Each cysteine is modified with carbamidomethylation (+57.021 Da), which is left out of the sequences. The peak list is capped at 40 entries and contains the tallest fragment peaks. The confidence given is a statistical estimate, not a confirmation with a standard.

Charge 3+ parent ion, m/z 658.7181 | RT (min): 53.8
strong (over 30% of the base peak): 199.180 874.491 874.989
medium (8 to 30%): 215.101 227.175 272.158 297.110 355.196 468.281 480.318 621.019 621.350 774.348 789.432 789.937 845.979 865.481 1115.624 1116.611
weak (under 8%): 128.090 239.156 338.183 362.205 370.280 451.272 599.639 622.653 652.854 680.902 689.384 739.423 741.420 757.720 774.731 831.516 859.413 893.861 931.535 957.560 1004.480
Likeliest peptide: LIGLTTIFSATALGFLAHK
Estimated probability: 0.90
Elemental formula: C94H152N22O24; Intensity explained: 60%; Backbone bonds with an ion: 5 of 18; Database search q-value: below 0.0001; Source protein: Amine oxidase [flavin-containing] B (MAOB, P27338); Measured neutral mass: 1973.132 Da; Residues the ladder does not order: T5-F8, S9-A10, T11-K19
Fragment matches:
* 199.180 = a2
* 874.989 = y17^2 M+1
* 874.491 = y17^2
* 227.175 = b2
* 272.158 = int. GLT
* 1115.624 = y11
* 845.979 = y16^2
* 865.481 = y17-18^2
* 480.318 = b5-18
* 789.432 = y15^2
* 451.272 = y4-17
* 957.560 = y9
* 338.183 = y3-17
* 362.205 = int. TIF

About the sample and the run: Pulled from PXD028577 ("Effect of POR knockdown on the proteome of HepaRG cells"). Sampled organism(s): Homo sapiens. Protease used: trypsin. The peptides were measured on 6550 iFunnel Q-TOF LC/MS.